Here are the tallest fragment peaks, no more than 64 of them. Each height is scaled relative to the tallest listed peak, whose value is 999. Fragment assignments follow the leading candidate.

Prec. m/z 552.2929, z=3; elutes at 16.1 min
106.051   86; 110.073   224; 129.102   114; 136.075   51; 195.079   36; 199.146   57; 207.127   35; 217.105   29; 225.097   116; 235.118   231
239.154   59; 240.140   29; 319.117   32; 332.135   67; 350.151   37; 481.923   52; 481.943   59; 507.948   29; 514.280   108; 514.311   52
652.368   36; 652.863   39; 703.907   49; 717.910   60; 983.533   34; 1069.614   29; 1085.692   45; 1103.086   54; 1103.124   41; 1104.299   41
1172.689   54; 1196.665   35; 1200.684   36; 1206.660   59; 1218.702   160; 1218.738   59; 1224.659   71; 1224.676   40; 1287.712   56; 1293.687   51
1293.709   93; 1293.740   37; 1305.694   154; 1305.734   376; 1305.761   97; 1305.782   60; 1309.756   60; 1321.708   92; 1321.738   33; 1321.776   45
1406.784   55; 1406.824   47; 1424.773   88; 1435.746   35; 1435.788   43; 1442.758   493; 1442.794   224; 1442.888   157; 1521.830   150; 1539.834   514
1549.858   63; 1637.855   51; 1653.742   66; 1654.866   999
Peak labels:
* 1654.866 = precursor
* 1539.834 = y14
* 1305.734 = y12
* 1442.794 = y13
* 110.073 = H immonium
* 1218.702 = y11
* 1521.830 = y14-H2O
* 1424.773 = y13-H2O
* 106.051 = y1
* 332.135 = b3-H2O
* 1549.858 = b14
* 1287.712 = y12-H2O
* 350.151 = b3
* 195.079 = b2-H2O
* 1200.684 = y11-H2O
Suggested sequence: DPHSPSRFRVIGSLS
Confidence: good
Error: -1.1 ppm
Share of listed intensity explained: 47%
Bond coverage: 5 of 14
From protein: Endothelin-converting enzyme 1 (ECE1, P42892)
Location: 730-744

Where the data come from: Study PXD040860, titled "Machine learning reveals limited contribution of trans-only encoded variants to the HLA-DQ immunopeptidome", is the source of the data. Sample source (organism): Homo sapiens. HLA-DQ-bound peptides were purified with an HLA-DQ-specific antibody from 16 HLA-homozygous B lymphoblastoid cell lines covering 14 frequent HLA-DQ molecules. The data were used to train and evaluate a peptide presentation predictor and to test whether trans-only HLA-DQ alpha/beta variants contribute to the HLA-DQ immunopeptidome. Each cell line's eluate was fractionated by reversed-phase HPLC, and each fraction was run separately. The sample: run type: fraction series; strain: IHW09100; material: HLA-homozygous B lymphoblastoid cells; medium: RPMI with 15% fetal bovine serum and sodium pyruvate; extract: HLA-DQ-bound peptides (SPVL3 antibody affinity eluate); fraction: RP-HPLC fraction 21. Protease digestion: not performed. Data were collected on TripleTOF 5600.